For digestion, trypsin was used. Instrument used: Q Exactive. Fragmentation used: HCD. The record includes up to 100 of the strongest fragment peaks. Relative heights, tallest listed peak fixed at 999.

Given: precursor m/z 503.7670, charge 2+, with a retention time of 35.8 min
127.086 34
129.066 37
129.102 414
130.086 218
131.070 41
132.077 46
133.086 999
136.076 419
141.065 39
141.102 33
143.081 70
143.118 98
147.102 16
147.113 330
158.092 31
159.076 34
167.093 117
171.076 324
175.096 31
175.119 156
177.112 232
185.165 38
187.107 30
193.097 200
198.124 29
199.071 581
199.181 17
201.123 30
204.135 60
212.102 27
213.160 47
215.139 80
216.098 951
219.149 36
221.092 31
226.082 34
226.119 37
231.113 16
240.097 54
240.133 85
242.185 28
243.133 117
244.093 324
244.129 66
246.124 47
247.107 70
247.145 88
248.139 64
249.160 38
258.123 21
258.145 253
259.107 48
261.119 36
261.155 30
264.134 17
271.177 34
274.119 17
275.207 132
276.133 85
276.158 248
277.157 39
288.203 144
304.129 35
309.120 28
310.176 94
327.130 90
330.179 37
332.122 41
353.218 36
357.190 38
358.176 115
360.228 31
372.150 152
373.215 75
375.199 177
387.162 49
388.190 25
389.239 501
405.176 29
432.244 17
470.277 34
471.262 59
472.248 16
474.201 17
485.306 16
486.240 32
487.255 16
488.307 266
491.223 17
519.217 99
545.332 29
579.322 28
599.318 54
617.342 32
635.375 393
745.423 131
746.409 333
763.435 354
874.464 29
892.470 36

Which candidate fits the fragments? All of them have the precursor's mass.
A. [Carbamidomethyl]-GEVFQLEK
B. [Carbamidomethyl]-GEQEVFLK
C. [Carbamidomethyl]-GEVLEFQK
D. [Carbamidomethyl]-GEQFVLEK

Candidate D: [Carbamidomethyl]-GEQFVLEK. Number of matched b and y ions: 6 for A, 6 for B, 4 for C and 10 for D.

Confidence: 0.85
Assignments:
y(1)-H2O: 129.10
y(1)-NH3: 130.09
y(1): 147.11
int. VL-CO: 185.17
int. VL: 213.16
int. LE-CO: 215.14
a(2): 216.10
int. FV-CO: 219.15
b(2)-H2O: 226.08
int. LE: 243.13
b(2): 244.09
int. FV: 247.15
int. QF-CO: 248.14
y(2)-H2O: 258.15
int. QF: 276.13
y(2): 276.16
int. FVL: 360.23
b(3): 372.15
y(6)-H2O++: 373.22
int. QFV: 375.20
y(3): 389.24
int. EQF: 405.18
y(4): 488.31
a(4): 491.22
b(4): 519.22
y(5): 635.38
y(6)-H2O: 745.42
y(6)-NH3: 746.41
y(6): 763.44
y(7)-H2O: 874.46
y(7): 892.47